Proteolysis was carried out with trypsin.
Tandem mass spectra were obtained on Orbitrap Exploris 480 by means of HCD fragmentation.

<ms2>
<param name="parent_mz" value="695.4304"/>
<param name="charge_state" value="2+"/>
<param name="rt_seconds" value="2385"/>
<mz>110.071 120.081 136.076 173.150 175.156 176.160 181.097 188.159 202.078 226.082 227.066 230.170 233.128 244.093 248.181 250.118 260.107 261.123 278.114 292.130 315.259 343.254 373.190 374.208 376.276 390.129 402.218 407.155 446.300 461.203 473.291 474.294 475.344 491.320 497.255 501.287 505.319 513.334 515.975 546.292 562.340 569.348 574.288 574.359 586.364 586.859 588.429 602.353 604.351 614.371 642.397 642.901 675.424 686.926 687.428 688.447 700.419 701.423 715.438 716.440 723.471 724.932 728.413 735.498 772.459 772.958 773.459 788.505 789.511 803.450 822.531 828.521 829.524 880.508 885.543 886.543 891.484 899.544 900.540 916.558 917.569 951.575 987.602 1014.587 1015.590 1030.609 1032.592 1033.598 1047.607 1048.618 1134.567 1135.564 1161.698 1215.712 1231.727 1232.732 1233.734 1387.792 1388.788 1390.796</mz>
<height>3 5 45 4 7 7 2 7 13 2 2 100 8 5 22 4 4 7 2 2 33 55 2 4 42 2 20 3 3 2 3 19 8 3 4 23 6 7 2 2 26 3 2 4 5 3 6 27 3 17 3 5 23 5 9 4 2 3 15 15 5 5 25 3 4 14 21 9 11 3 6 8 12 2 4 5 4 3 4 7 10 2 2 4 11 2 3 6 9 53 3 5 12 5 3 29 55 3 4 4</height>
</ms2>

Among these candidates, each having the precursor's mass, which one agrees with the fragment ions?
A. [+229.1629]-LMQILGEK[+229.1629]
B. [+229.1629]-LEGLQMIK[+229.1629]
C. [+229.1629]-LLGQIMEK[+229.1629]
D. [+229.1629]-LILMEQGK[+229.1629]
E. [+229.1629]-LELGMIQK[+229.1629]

Option A. Matched b and y ions per candidate: 14 for A, 5 for B, 6 for C, 4 for D and 6 for E.

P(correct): 99%
Peak identities: intact tag at 230.170, a1 at 315.259, b1 at 343.254, int. MQI at 373.190, y1 at 376.276, a2 at 446.300, b2 at 474.294, y2 at 505.319, y3 at 562.340, a3 at 574.359, b3 at 602.353, y4 at 675.424, b4 at 715.438, y5 at 788.505, b5 at 828.521, b6 at 885.543, y6-NH3 at 899.544, y6 at 916.558, b7 at 1014.587, y7 at 1047.607
Probable second peptide in the scan: [+229.1629]-LPESFLVK[+229.1629]/2 at m/z 695.94, with y2 at 475.344, b3 at 569.348, y3 at 588.429, y4 at 735.498, b5 at 803.450, y5 at 822.531, y6 at 951.575, y7 at 1048.618